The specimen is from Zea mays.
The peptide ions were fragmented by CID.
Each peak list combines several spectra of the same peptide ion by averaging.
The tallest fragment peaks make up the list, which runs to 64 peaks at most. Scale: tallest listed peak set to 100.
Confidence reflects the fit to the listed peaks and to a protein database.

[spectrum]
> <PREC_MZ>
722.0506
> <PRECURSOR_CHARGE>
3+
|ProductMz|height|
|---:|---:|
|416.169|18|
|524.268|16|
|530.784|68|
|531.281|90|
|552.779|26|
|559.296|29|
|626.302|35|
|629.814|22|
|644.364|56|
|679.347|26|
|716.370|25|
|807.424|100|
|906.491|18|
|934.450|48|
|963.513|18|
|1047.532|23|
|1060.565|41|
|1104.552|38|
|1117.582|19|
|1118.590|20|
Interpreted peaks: 531.281 = y5+, 644.364 = y6+ +L, 807.424 = y7+ +Y, 906.491 = y8+ +V, 963.513 = y9+ +G, 1060.565 = y10+ +P, 530.784 = y10++, 1117.582 = y11+ +G, 559.296 = y11++, 416.169 = b3+ +MFH, 626.302 = b5+ +PL, 934.450 = b8+ +PPN, 1047.532 = b9+ +L, 524.268 = b9++, 1104.552 = b10+ +G, 552.779 = b10++, 629.814 = b12++ +PG, 679.347 = b13++ +V, 716.370 = precursor-NH3+++, 1118.590 = y11+ iso1
Potential peptides: {"MFHPLPPNLGPGVYLGAVER": 0.99}
Chemical formula: C101H154N26O25S | Bond coverage: 10 of 19